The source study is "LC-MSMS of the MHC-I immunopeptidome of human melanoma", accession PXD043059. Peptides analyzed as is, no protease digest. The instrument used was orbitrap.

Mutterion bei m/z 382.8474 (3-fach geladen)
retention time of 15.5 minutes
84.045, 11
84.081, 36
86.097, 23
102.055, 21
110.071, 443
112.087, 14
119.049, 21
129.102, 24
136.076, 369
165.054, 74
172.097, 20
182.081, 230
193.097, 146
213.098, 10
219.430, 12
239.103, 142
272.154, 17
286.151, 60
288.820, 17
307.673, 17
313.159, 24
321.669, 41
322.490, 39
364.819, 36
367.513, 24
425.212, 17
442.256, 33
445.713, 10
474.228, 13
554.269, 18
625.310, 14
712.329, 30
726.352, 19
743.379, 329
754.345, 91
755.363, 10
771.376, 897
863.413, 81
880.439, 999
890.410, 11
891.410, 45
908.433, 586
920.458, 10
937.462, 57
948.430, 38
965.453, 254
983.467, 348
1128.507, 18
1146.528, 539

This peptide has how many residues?
The peptide has 9 residues.

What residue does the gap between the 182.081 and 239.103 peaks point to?
A difference of 57.022 is observed; it matches glycine (G), residue mass 57.021.

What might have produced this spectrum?
REREAEHGY - very high

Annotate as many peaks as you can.
y1 182.08
y2 239.10
b2 286.15
b3 442.26
b5²⁺ 321.67
b6 771.38
b7 908.43
b8 965.45
b4-NH3 554.27
b5-NH3 625.31
b5-NH3²⁺ 313.16
b6-NH3 754.35
b7-NH3 891.41
b7-H2O²⁺ 445.71
b8-NH3 948.43
b8-H2O²⁺ 474.23
a6 743.38
a7 880.44
a8 937.46
parent 1146.53
Imm-E-H2O 84.05
Imm-E 102.06
Imm-H 110.07
Imm-R-NH3 112.09
Imm-Y 136.08

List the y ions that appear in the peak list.
y1 and y2.

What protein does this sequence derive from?
Max dimerization protein 1 (MXD1, Q05195), residues 22 to 30; the same sequence is also encoded elsewhere (other genes: 1).

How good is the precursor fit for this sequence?
Error -0.9 ppm vs. calculated m/z 382.8477.

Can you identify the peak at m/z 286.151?
At m/z 286.151 the ion is b2, which denotes the first 2 residues (RE), charge 1+.